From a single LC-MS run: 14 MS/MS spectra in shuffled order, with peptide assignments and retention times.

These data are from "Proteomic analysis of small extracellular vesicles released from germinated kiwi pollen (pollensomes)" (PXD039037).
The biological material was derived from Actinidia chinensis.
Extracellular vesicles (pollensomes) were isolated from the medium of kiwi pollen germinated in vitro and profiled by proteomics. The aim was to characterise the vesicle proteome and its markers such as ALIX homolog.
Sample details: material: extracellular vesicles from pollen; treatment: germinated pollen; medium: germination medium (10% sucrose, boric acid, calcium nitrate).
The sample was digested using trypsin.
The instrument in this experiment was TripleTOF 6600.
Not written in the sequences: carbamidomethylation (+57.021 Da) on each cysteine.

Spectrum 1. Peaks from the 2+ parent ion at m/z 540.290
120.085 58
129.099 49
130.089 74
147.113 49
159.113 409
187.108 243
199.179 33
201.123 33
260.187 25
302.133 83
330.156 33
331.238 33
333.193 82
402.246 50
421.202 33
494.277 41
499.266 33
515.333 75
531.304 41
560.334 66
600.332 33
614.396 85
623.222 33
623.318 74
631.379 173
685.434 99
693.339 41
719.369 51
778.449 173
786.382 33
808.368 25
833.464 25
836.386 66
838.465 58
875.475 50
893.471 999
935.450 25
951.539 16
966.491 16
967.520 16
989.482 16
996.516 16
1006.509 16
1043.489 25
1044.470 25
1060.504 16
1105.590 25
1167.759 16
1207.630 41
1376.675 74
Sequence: SVDFATQAIK
Confidence: secure, 99%
Competing matches: none
Fragment matches: 147.113: y1; 159.113: a2; 187.108: b2; 302.133: b3; 331.238: y3; 560.334: y5; 631.379: y6; 778.449: y7; 875.475: y8-H2O; 893.471: y8
RT: 26.5 min

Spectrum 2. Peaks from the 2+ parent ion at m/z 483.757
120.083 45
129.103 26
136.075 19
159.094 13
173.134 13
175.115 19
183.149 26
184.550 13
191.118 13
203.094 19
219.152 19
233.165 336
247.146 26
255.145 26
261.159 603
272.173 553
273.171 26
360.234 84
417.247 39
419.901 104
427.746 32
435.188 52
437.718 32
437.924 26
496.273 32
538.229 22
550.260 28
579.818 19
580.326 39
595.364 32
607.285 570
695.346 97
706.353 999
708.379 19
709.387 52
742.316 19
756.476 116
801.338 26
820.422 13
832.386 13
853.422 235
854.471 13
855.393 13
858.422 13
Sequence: IFVGYDPR
Confidence: secure, 99%
Competing matches: none
Fragment matches: 120.083: Imm-F; 136.075: Imm-Y; 219.152: int FV-CO; 233.165: a2; 247.146: int FV; 255.145: y2-NH3; 261.159: b2; 272.173: y2; 360.234: b3; 417.247: b4; 435.188: int VGYD; 550.260: y4; 607.285: y5; 695.346: b6; 706.353: y6; 853.422: y7
RT: 27.5 min

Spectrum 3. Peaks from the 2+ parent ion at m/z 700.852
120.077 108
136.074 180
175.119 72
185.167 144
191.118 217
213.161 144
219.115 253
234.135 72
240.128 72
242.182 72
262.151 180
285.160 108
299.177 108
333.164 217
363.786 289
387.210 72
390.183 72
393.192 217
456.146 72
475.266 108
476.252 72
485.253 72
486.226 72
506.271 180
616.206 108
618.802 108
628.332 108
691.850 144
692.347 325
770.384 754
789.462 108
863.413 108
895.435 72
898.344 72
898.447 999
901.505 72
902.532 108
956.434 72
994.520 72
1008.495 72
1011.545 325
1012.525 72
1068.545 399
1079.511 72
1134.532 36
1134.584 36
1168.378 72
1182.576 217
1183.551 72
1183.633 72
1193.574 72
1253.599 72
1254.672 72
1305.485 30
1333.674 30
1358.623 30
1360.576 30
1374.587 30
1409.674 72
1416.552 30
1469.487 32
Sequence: FANGLQTYLMSR
Confidence: secure, 99%
Competing matches: none
Fragment matches: 136.074: Imm-Y; 175.119: y1; 191.118: a2; 219.115: b2; 262.151: y2; 390.183: b4; 393.192: y3; 485.253: b5-H2O; 486.226: b5-NH3; 506.271: y4; 618.802: y11-NH3++; 691.850: prec-H2O++; 692.347: prec-NH3++; 770.384: y6; 895.435: b8; 898.447: y7; 994.520: y8-NH3; 1008.495: b9; 1011.545: y8; 1068.545: y9; 1182.576: y10
RT: 35.2 min

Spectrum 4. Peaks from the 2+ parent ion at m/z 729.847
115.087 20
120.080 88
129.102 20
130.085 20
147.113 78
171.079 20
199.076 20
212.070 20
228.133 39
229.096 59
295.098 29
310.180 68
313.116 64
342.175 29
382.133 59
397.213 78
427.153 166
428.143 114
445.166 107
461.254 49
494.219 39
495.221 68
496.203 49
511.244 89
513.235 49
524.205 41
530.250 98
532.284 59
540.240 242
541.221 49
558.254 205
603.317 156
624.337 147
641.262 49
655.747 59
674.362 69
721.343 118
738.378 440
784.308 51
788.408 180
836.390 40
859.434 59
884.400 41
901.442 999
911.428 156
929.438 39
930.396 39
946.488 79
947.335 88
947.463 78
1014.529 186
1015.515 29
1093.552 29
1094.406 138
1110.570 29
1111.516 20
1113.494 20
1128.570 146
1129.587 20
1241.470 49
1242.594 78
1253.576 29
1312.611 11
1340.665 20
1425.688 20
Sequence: ESNNLYNLNSYK
Confidence: secure, 99%
Competing matches: none
Fragment matches: 129.102: y1-H2O; 130.085: y1-NH3; 147.113: y1; 228.133: int NL; 310.180: y2; 313.116: b3-H2O; 342.175: int NNL; 397.213: y3; 427.153: b4-H2O; 428.143: b4-NH3; 445.166: b4; 494.219: y4-NH3; 511.244: y4; 540.240: b5-H2O; 541.221: b5-NH3; 558.254: b5; 624.337: y5; 721.343: prec-NH3++; 738.378: y6; 884.400: y7-NH3; 901.442: y7; 1014.529: y8; 1110.570: y9-H2O; 1128.570: y9; 1242.594: y10; 1312.611: y11-NH3
RT: 27.5 min

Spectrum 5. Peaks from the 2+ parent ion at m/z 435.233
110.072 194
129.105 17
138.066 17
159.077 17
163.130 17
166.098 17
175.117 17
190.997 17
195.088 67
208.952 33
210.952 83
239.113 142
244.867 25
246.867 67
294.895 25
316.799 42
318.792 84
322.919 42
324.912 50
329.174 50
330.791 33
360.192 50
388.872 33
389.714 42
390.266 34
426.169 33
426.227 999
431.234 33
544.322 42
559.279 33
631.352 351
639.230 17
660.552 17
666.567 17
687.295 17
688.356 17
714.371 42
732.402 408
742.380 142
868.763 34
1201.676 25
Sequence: HTSLAGQR
Confidence: secure, 99%
Competing matches: none
Fragment matches: 110.072: Imm-H; 175.117: y1; 239.113: b2; 360.192: y3; 426.227: prec-H2O++; 431.234: y4; 544.322: y5; 631.352: y6; 732.402: y7
RT: 10.2 min

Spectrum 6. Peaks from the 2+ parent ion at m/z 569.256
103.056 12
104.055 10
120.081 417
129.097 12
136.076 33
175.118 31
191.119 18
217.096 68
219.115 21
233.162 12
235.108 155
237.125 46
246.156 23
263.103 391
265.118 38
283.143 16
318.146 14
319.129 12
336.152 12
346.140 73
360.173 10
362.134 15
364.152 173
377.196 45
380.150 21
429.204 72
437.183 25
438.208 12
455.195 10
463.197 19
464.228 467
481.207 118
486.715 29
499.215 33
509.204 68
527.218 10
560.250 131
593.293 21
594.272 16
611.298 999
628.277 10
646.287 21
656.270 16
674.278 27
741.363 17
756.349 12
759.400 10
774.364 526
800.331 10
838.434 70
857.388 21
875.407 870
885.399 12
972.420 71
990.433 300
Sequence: FDTYFSMAR
Confidence: secure, 99%
Competing matches: none
Fragment matches: 120.081: Imm-F; 136.076: Imm-Y; 175.118: y1; 235.108: a2; 237.125: int TY-CO; 246.156: y2; 263.103: b2; 265.118: int TY; 336.152: a3; 346.140: b3-H2O; 360.173: y3-NH3; 364.152: b3; 377.196: y3; 429.204: y7-H2O++; 437.183: int FSMA; 438.208: y7++; 464.228: y4; 486.715: y8-H2O++; 499.215: a4; 509.204: b4-H2O; 527.218: b4; 560.250: prec-H2O++; 594.272: y5-NH3; 611.298: y5; 646.287: a5; 656.270: b5-H2O; 674.278: b5; 756.349: y6-H2O; 774.364: y6; 875.407: y7; 972.420: y8-H2O; 990.433: y8
RT: 32.5 min

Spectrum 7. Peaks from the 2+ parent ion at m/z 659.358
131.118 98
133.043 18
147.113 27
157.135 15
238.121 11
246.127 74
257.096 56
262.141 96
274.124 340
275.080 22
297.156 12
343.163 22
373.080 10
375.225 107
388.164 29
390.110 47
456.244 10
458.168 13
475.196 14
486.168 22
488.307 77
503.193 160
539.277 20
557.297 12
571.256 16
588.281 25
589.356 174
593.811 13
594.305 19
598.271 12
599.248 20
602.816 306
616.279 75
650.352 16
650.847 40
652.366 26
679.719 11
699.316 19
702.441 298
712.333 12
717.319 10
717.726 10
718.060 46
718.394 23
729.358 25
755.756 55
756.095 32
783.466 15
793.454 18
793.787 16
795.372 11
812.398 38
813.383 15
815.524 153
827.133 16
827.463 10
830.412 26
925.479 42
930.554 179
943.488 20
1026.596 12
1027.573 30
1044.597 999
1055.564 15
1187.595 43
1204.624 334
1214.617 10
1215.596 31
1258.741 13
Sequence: ICNDILTIIDK
Confidence: secure, 99%
Competing matches: none
Fragment matches: 133.043: Imm-C(cam); 147.113: y1; 246.127: a2; 262.141: y2; 274.124: b2; 275.080: int CN; 343.163: int NDI; 375.225: y3; 388.164: b3; 390.110: int CND; 456.244: int NDIL; 475.196: a4; 486.168: b4-NH3; 488.307: y4; 503.193: b4; 588.281: a5; 589.356: y5; 593.811: y10-H2O++; 594.305: y10-NH3++; 598.271: b5-H2O; 599.248: b5-NH3; 602.816: y10++; 616.279: b5; 650.352: prec-H2O++; 650.847: prec-NH3++; 702.441: y6; 712.333: b6-NH3; 729.358: b6; 812.398: b7-H2O; 813.383: b7-NH3; 815.524: y7; 830.412: b7; 925.479: b8-H2O; 930.554: y8; 943.488: b8; 1026.596: y9-H2O; 1027.573: y9-NH3; 1044.597: y9; 1187.595: y10-NH3; 1204.624: y10
RT: 37.7 min

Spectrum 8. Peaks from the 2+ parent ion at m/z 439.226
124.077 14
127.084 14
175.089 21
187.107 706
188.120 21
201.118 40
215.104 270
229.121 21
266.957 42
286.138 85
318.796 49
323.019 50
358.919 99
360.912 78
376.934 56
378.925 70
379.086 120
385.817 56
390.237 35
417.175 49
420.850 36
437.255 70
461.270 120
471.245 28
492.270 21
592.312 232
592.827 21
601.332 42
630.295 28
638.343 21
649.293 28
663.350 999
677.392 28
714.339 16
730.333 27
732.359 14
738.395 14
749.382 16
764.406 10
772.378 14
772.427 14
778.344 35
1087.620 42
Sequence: DVAMATAAK
Confidence: secure, 99%
Competing matches: none
Fragment matches: 187.107: a2; 215.104: b2; 286.138: b3; 390.237: y4; 417.175: b4; 461.270: y5; 592.312: y6; 663.350: y7
RT: 17.0 min

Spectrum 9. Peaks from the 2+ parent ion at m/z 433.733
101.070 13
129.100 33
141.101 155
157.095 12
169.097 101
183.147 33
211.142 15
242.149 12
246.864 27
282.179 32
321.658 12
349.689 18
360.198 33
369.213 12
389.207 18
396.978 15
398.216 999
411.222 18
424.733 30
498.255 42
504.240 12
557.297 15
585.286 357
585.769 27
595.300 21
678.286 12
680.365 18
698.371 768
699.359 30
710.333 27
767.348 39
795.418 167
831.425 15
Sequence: APLSSTYK
Confidence: secure, 99%
Competing matches: none
Fragment matches: 141.101: a2; 169.097: b2; 183.147: int PL-CO; 211.142: int PL; 282.179: b3; 349.689: y6++; 369.213: b4; 389.207: y7-H2O++; 398.216: y7++; 411.222: y3; 424.733: prec-H2O++; 498.255: y4; 557.297: b6; 585.286: y5; 680.365: y6-H2O; 698.371: y6; 795.418: y7
RT: 17.6 min

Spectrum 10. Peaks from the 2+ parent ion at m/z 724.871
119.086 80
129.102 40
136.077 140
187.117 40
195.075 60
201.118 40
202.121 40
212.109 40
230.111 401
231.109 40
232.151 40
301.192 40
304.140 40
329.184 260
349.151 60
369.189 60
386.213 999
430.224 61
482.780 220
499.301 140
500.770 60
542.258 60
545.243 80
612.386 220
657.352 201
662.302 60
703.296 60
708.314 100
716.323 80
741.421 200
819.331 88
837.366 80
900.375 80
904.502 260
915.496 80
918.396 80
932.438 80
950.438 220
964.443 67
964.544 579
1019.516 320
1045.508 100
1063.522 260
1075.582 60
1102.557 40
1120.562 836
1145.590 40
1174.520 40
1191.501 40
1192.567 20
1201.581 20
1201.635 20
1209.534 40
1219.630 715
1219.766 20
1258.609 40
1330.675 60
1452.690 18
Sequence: TQVTDYELIPGGR
Confidence: secure, 99%
Competing matches: none
Fragment matches: 136.077: Imm-Y; 202.121: a2; 230.111: b2; 301.192: a3; 329.184: b3; 369.189: y4-NH3; 386.213: y4; 430.224: b4; 499.301: y5; 612.386: y6; 708.314: b6; 741.421: y7; 837.366: b7; 904.502: y8; 932.438: b8-H2O; 950.438: b8; 1019.516: y9; 1045.508: b9-H2O; 1063.522: b9; 1102.557: y10-H2O; 1120.562: y10; 1201.635: y11-H2O; 1219.630: y11; 1330.675: y12-NH3
RT: 30.1 min

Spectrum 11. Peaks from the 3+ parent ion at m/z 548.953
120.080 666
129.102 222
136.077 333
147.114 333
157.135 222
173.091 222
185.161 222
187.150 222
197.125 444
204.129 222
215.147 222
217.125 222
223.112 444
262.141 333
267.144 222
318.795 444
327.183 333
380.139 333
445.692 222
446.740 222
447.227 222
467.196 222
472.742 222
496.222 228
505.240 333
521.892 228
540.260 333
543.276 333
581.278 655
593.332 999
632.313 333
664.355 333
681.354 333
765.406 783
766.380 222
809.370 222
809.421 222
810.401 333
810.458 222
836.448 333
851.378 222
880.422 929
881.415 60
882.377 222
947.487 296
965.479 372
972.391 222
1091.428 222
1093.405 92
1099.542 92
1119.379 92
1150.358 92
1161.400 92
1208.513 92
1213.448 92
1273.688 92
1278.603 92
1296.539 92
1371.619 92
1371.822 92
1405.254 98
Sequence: MGLHAAVEATAAFLDK
Confidence: secure, 99%
Competing matches: none
Fragment matches: 120.080: Imm-F; 129.102: y1-H2O; 147.114: y1; 262.141: y2; 543.276: prec-NH3+++; 581.278: b6; 593.332: y5; 664.355: y6; 765.406: y7; 836.448: y8; 880.422: b9; 947.487: y9-H2O; 965.479: y9
RT: 38.7 min

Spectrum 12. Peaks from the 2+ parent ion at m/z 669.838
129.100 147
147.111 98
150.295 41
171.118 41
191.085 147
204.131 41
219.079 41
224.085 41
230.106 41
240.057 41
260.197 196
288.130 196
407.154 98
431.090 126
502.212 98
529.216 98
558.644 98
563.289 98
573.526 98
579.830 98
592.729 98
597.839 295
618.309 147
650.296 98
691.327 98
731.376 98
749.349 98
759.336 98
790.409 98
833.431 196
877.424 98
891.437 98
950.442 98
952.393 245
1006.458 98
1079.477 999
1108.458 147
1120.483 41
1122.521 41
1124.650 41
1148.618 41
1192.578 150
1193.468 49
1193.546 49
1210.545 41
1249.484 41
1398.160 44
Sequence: RFSDGSVQSDIK
Confidence: secure, 99%
Competing matches: none
Fragment matches: 147.111: y1; 260.197: y2; 407.154: int FSDG; 650.296: b6; 749.349: b7; 833.431: y8; 877.424: b8; 1079.477: b10; 1192.578: b11
RT: 19.7 min

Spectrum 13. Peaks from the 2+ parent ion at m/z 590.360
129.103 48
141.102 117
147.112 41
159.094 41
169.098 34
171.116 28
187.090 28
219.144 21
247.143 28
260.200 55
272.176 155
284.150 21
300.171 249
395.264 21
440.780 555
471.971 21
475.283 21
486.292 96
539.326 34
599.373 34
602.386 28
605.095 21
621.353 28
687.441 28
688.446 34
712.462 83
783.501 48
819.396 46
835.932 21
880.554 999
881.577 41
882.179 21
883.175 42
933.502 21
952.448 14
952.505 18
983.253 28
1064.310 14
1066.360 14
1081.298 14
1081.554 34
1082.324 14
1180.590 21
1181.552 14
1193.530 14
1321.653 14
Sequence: LWPALLPELK
Confidence: secure, 99%
Competing matches: none
Fragment matches: 129.103: y1-H2O; 141.102: int PA-CO; 147.112: y1; 159.094: Imm-W; 169.098: int PA; 260.200: y2; 272.176: a2; 300.171: b2; 395.264: int PALL; 440.780: y8++; 486.292: y4; 599.373: y5; 712.462: y6; 783.501: y7; 880.554: y8
RT: 42.7 min

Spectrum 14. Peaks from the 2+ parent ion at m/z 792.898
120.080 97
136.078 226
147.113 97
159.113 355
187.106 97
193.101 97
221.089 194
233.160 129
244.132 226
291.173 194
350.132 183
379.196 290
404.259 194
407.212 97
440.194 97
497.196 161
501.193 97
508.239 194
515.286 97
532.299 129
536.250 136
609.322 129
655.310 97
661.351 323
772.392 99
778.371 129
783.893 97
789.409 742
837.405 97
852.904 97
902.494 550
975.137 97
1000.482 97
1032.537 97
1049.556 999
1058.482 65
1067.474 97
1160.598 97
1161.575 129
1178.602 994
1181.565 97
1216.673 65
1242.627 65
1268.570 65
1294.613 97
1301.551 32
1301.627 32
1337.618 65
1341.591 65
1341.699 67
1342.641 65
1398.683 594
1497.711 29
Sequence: SVGYEFLQEQLGSK
Confidence: secure, 99%
Competing matches: none
Fragment matches: 120.080: Imm-F; 136.078: Imm-Y; 147.113: y1; 159.113: a2; 187.106: b2; 244.132: b3; 350.132: int GYE; 515.286: y5-NH3; 532.299: y5; 661.351: y6; 772.392: y7-NH3; 778.371: b7-H2O; 783.893: prec-H2O++; 789.409: y7; 902.494: y8; 1032.537: y9-NH3; 1049.556: y9; 1160.598: y10-H2O; 1161.575: y10-NH3; 1178.602: y10; 1181.565: b10; 1294.613: b11; 1398.683: y12
RT: 34.7 min